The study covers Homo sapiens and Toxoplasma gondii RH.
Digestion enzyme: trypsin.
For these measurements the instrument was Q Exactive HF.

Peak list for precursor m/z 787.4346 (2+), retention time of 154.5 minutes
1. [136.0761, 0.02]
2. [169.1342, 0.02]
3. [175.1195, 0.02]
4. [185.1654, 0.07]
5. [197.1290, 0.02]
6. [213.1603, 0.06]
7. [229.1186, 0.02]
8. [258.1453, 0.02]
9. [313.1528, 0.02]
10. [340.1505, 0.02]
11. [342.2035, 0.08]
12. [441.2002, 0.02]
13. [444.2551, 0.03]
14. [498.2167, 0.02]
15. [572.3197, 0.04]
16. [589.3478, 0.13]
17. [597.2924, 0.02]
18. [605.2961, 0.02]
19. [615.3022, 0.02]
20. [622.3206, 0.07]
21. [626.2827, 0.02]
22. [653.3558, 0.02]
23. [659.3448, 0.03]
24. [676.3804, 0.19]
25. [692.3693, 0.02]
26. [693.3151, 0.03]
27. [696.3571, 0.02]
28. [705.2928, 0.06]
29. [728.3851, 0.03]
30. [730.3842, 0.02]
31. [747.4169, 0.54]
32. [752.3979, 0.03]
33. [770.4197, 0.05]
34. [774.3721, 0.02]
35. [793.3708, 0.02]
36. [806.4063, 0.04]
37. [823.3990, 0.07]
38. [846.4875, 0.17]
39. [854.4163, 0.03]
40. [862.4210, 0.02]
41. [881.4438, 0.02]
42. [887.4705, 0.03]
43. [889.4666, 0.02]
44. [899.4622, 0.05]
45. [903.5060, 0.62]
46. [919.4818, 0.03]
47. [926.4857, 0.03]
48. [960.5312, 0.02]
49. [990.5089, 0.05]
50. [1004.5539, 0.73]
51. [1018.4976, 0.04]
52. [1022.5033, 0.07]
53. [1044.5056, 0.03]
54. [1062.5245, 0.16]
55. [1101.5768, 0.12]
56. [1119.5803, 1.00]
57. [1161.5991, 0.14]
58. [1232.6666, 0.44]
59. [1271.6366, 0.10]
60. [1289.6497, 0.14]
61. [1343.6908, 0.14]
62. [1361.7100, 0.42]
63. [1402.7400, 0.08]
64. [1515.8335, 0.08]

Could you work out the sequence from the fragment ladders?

Converting the precursor at m/z 787.4346 (2+) to neutral mass gives 1572.855 Da.

The y series is read from the C-terminus and starts from water plus a proton (19.018):
y1 175.1195: +156.1017 = R
y(n) 589.3478: +414.2283 = unidentified residues
y(n) 676.3804: +87.0326 = S
y(n) 747.4169: +71.0365 = A
y(n) 846.4875: +99.0706 = V
y(n) 903.5060: +57.0185 = G
y(n) 1004.5539: +101.0479 = T
y(n) 1119.5803: +115.0264 = D
y(n) 1232.6666: +113.0863 = L/I
y(n) 1361.7100: +129.0434 = E
Subtract the last y ion from the whole peptide (MH+): 212.15 = a gap (could be L/I + V, in either order)

b ions, from the N-terminus, starting at a proton (1.007):
b2 213.1603: +212.1530 = a gap (could be L/I + V, in either order)
b3 342.2035: +129.0432 = E
b(n) 728.3851: +386.1816 = unidentified residues

Together the steps give [gap 212.1530]ELDTGVAS[gap 414.2283]R, with each open stretch written as its mass. Each L may be isoleucine.

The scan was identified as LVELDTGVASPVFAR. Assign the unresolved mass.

212.1530: LV, 212.152 by calculation
414.2283: PVFA, 414.227 by calculation
Calculated mass 1572.851 Da; observed 1572.855 Da.

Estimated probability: 0.99
Fragment annotation:
169.1342	int(PV-CO)
175.1195	y1
185.1654	a2
197.1290	int(PV)
213.1603	b2
229.1186	int(VE)
258.1453	int(TGV)
342.2035	b3
572.3197	y5-NH3
589.3478	y5
653.3558	b6-H2O
676.3804	y6
728.3851	b7
730.3842	y7-NH3
747.4169	y7
846.4875	y8
903.5060	y9
1004.5539	y10
1101.5768	y11-H2O
1119.5803	y11
1232.6666	y12
1343.6908	y13-H2O
1361.7100	y13